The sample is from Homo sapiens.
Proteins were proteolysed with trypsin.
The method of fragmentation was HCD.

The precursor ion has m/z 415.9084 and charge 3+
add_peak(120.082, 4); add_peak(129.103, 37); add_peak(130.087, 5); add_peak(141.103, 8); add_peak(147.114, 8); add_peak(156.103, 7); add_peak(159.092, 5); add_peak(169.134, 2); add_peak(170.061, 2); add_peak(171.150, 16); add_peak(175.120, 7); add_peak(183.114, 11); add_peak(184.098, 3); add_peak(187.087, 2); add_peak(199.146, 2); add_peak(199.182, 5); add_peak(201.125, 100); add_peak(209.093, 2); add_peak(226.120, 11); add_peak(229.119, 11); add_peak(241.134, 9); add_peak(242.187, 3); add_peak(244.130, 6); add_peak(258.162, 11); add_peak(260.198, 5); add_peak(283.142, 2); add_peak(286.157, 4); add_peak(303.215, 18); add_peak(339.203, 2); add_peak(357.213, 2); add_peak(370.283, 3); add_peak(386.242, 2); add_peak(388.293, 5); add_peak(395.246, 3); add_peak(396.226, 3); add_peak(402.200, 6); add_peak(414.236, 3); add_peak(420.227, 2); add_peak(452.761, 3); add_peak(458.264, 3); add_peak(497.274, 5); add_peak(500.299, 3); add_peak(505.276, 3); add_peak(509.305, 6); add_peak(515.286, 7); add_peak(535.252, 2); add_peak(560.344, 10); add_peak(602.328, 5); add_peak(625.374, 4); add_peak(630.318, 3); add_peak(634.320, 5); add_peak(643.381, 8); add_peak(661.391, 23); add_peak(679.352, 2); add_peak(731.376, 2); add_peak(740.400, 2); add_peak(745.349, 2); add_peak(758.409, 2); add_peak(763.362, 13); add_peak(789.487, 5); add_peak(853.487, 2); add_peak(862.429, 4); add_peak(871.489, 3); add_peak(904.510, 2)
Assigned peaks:
129.103: y1-H2O
130.087: y1-NH3
147.114: y1
201.125: a2
229.119: b2
242.187: y2-H2O
244.130: int. DK
260.198: y2
357.213: int. LDK
370.283: y3-H2O
386.242: y7-H2O^2+
388.293: y3
395.246: y7^2+
402.200: int. DKTG
414.236: int. GDKL
452.761: y8^2+
458.264: int. LDKT
500.299: y9-H2O^2+
509.305: y9^2+
560.344: y5
643.381: y6-H2O
661.391: y6
789.487: y7
904.510: y8
Candidate: DILDKTGDKLK
Probability correct: 0.99
Mods: none
Elemental formula: C54H96N14O19
Theoretical neutral mass: 1244.6976 Da
Precursor mass error: +4.6 ppm
Matched intensity: 56%
Cleavages seen: 8 of 10
Protein match: 2'-5'-oligoadenylate synthase 2 (OAS2, P29728)
Precursor neutral mass: 1244.703 Da
Residues the ladder does not order: D1-I2, G7-D8